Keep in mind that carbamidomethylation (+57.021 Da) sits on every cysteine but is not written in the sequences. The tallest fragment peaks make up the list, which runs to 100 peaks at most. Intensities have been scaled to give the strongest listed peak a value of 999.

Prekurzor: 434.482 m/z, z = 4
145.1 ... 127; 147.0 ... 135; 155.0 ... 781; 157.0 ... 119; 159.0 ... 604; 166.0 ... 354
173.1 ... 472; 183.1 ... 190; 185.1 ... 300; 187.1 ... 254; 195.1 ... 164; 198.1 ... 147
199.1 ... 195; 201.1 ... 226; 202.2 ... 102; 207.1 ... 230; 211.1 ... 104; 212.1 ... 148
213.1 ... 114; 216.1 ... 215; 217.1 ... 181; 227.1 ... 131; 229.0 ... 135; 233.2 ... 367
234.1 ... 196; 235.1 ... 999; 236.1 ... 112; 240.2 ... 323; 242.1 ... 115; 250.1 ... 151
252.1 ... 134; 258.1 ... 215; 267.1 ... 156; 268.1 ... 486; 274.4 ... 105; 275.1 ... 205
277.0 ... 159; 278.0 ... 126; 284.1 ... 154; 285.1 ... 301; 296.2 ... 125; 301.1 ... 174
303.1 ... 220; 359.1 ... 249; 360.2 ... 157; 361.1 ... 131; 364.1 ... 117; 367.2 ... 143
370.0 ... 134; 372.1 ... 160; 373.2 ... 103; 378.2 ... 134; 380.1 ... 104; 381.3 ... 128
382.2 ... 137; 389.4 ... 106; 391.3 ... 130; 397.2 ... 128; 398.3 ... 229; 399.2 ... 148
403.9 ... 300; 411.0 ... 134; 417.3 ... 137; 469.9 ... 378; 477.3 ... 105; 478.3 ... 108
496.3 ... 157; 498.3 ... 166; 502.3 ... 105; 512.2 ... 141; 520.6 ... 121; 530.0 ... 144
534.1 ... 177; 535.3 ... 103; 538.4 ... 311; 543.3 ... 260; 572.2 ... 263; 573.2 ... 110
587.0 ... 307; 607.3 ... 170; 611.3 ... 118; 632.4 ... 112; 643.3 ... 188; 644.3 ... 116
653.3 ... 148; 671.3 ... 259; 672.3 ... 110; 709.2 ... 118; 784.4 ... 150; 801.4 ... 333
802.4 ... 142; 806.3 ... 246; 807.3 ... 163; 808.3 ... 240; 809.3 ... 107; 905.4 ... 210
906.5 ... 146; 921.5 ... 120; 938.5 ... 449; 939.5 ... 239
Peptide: SAGSLFPHHGTFEVIK[Label:13C(6)15N(2)]
Confidence: 99%
Mods: a heavy SILAC label on K16
Intensity explained: 28%
Protein: Mediator of RNA polymerase II transcription subunit 17 (MED17, Q9NVC6)
Position in protein: 211-226
Order taken from the database: S1-A2, L5-F6, G10-T11, F12-E13
Ion assignments: 155.0 = y1, 159.0 = b2, 198.1 = b3-H2O, 216.1 = b3, 250.1 = y2-H2O, 268.1 = y2, 285.1 = b4-H2O, 303.1 = b4, 367.2 = y3, 469.9 = y8²⁺, 496.3 = y4 or b10²⁺, 538.4 = y9²⁺, 587.0 = y10²⁺, 643.3 = y5, 784.4 = y7-NH3, 801.4 = y7, 802.4 = y7 isotope, 938.5 = y8, 939.5 = y8 isotope

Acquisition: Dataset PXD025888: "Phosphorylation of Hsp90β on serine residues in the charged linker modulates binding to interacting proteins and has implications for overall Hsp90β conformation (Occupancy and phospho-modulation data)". The sample is from Homo sapiens. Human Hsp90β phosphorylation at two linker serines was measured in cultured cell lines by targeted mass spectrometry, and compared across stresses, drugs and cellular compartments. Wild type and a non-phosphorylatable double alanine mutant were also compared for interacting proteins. Data were collected on Orbitrap Fusion. Fragment m/z values are accurate only to about 0.5.